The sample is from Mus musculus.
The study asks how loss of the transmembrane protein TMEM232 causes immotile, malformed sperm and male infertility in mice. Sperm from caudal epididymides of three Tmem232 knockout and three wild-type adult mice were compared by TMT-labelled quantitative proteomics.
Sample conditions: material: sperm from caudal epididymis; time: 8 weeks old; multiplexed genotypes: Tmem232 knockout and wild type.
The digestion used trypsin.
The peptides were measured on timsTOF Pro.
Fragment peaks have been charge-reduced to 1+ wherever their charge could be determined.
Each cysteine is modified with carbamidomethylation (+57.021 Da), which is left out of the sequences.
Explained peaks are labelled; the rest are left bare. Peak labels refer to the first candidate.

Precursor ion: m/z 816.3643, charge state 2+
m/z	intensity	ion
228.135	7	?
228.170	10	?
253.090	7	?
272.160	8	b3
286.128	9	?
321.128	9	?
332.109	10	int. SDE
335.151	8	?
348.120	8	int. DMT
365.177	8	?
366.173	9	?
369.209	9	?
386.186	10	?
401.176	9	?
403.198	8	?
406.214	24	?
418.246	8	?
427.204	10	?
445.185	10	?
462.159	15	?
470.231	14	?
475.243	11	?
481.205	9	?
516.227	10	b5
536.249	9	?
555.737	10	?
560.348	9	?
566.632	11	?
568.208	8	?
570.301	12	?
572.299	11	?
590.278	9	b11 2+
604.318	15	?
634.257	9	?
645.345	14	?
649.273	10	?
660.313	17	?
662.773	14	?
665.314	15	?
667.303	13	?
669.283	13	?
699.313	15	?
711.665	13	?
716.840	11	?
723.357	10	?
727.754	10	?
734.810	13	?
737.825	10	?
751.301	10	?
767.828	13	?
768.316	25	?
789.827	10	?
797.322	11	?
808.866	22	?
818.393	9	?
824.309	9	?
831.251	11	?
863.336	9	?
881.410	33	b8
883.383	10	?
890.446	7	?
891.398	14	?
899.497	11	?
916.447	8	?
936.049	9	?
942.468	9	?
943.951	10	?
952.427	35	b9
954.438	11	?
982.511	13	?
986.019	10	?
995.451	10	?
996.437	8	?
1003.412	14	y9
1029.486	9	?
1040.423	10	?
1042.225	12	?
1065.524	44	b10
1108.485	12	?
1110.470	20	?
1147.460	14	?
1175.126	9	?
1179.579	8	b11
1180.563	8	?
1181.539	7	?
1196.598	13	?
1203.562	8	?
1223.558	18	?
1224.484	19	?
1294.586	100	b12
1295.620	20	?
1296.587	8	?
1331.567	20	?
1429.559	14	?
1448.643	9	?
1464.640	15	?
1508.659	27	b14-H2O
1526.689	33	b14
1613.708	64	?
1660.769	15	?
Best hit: AISDELDHALNDMTS, high
Elemental formula: C66H106N18O28S | Calculated monoisotopic mass: 1630.7145 Da | Matched intensity: 24% | Bonds covered: 9 of 14 | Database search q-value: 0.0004 | Protein's organism: Mus musculus | Cleavage: one end was not made by the enzyme